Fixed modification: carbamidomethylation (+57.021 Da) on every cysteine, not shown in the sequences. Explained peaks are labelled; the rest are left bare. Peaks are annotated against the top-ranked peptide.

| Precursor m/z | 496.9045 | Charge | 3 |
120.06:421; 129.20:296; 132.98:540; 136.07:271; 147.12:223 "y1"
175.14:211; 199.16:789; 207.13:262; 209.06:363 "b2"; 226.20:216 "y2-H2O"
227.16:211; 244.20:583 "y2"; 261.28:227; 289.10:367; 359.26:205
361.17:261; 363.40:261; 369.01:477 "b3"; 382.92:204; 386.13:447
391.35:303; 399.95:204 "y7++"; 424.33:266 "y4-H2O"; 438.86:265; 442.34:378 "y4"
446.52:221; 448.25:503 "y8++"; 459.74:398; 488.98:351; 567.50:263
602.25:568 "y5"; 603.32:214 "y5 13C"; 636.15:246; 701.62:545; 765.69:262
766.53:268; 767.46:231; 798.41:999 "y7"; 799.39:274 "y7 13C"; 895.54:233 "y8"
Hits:
  [Gln->pyro-Glu]-QPCQPPPVCPTPK (confidence 0.99)
Mods: cyclisation to pyroglutamate on the N-terminus | Formula: C65H101N17O19S2 | Bonds covered: 8 of 12 | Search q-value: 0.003

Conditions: Origin (species): Homo sapiens. Digestion protease: trypsin. MS2 spectra: HCD, acquired on Orbitrap Fusion. Low-resolution MS/MS; allow 0.5 m/z on fragment masses.